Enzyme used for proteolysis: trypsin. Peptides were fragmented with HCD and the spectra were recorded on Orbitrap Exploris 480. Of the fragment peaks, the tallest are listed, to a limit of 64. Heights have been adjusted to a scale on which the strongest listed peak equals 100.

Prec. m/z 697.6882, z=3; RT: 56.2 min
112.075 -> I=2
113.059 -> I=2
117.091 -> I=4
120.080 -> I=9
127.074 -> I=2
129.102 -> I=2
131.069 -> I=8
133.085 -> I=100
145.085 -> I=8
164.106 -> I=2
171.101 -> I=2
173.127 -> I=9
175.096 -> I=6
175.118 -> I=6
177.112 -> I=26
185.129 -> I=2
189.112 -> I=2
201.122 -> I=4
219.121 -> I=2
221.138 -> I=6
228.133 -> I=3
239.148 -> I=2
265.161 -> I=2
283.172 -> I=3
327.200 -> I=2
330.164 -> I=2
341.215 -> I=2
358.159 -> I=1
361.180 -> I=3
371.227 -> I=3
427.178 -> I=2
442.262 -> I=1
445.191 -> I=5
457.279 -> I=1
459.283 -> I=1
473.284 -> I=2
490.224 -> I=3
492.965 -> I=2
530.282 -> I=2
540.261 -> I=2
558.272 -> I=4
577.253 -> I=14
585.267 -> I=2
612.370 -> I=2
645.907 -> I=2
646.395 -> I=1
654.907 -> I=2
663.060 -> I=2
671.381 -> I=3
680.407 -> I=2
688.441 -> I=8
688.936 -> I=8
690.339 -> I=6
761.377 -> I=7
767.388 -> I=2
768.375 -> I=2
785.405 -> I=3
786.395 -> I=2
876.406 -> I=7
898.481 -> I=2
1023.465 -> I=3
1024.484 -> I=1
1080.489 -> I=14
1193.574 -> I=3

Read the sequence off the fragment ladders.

The precursor's neutral mass is 2090.043 Da, given m/z 697.6882 and charge 3+.

y series, read from the C-terminus, beginning at water plus a proton (19.018):
y1 175.118: +156.100 = R
y? 361.180: +186.062 = a mass that would fit W, or A + D, or E + G
y? 490.224: +129.044 = E
y? 577.253: +87.029 = S
y? 690.339: +113.086 = L/I
y? 761.377: +71.038 = A
y? 876.406: +115.029 = D
y? 1023.465: +147.059 = F
y? 1080.489: +57.024 = G
y? 1193.574: +113.085 = L/I
MH+ exceeds the last y ion by 897.48, corresponding to an unread stretch

b series, read from the N-terminus, beginning at a proton (1.007):
b2 201.122: +200.115 = a mass that would fit L/I + S, or T + V
b3 330.164: +129.042 = E
b4 445.191: +115.027 = D
b5 558.272: +113.081 = L/I
b7 785.405: +227.133 = a mass that would fit A + R, or L/I + N, or Q + V
b8 898.481: +113.076 = L/I

Putting the steps together: <gap 200.115>EDL<gap 227.133>LLGFDALSE<gap 186.062>R. This is not a full sequence. I and L are not distinguished.

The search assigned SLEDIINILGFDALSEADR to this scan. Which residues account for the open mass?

SL weighs 200.116, for the gap of 200.115.
IN weighs 227.127, for the gap of 227.133.
AD weighs 186.064, for the gap of 186.062.
Calculated mass 2090.053 Da; observed 2090.043 Da.

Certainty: very strong, 99%
Peak annotations: y(5) at 577.253 | y(10) at 1080.489 | a(2) at 173.127 | imm. F at 120.080 | y(8) at 876.406 | y(7) at 761.377 | y(1) at 175.118 | y(6) at 690.339 | b(4) at 445.191 | b(2) at 201.122 | b(5) at 558.272 | y(3) at 361.180 | b(7) at 785.405 | y(11) at 1193.574 | y(4) at 490.224 | y(9) at 1023.465 | IIN internal at 341.215 | b(8) at 898.481 | b(5)-18 at 540.261 | b(7)-17 at 768.375 | b(4)-18 at 427.178 | a(5) at 530.282 | b(3) at 330.164 | y(14)(2+) at 767.388 | LED internal at 358.159